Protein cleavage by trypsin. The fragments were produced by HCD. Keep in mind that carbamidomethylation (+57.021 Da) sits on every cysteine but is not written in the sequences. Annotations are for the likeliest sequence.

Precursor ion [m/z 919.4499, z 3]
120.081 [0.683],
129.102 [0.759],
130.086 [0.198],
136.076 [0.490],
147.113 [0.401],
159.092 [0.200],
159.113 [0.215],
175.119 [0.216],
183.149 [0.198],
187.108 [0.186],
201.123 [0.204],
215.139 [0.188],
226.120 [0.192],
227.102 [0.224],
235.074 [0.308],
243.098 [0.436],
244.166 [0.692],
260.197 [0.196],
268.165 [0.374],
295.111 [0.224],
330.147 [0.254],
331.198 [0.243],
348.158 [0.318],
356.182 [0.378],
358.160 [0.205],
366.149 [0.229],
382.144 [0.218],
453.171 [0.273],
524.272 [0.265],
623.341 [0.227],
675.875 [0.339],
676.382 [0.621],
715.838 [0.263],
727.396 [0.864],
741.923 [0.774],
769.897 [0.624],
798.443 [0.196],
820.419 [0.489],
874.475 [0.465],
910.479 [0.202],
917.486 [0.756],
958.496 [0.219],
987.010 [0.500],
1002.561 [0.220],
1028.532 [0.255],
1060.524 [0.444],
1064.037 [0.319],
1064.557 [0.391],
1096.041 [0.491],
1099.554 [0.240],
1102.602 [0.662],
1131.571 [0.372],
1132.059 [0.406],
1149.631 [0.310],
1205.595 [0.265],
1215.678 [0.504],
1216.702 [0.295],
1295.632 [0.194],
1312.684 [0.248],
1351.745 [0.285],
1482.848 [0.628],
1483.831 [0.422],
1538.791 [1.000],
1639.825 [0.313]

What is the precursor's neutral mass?
2755.328 Da. Working: subtract the proton mass 1.00728 from the m/z, then multiply by 3.

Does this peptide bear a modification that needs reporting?
Modified: yes (oxidation on M3 and oxidation on M7).

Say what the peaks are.
y13 = 1538.791 | y7 = 727.396 | y1-18 = 129.102 | y2 = 244.166 | imm F = 120.081 | y13(2+) = 769.897 | y17(2+) = 987.010 | y19(2+) = 1096.041 | imm Y = 136.076 | y14(2+) = 820.419 | y8 = 874.475 | y18(2+) = 1060.524 | y1 = 147.113 | y20(2+) = 1131.571 | y19-64(2+) = 1064.037 | b3 = 348.158 | y14 = 1639.825 | y10 = 1149.631 | int. SM[+15.9949] = 235.074 | b3-18 = 330.147 | y11 = 1312.684 | y3 = 331.198 | y20-64(2+) = 1099.554 | int. M[+15.9949]FA = 366.149 | int. M[+15.9949]F = 295.111 | int. PE = 227.102 | y9 = 1002.561 | y16(2+) = 958.496 | int. SM[+15.9949]F = 382.144 | b2 = 201.123 | y1-17 = 130.086 | int. IT = 215.139

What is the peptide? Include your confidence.
ISM[+15.9949]FAAM[+15.9949]GYITPEYFKFPGELSPK (0.99)

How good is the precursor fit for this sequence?
Against the calculated m/z of 919.4499, the error is 0.0 ppm.

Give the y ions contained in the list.
y1, y2, y3, y7, y8, y9, y10, y11, y13, y14, y16, y17, y18, y19 and y20.